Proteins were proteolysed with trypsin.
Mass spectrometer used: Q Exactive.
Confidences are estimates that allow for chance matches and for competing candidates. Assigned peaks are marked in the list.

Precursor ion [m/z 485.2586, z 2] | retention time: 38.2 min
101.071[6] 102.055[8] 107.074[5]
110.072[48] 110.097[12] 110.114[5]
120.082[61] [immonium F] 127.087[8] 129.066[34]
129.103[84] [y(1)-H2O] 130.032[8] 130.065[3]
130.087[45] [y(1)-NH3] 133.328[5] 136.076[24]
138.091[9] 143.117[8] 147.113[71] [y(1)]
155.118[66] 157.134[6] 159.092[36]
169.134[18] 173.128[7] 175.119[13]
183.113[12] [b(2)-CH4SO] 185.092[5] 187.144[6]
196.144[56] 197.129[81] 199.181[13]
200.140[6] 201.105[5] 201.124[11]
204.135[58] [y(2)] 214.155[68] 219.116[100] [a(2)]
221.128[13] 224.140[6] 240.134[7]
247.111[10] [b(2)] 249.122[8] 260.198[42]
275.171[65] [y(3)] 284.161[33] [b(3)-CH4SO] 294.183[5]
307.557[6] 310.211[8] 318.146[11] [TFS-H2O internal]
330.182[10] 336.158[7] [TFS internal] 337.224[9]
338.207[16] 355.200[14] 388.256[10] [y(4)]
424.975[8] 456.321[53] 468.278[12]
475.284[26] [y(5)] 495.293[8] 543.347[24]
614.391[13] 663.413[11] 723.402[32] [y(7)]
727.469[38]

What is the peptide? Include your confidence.
M[+15.9949]VTFSLAGK
Estimated confidence: very high, 99%
Likely interfering peptide: QILASPVIK/2 at m/z 484.81, with y(2) at 260.198 | y(4) at 456.321 | y(5) at 543.347 | y(6) at 614.391 | y(7) at 727.469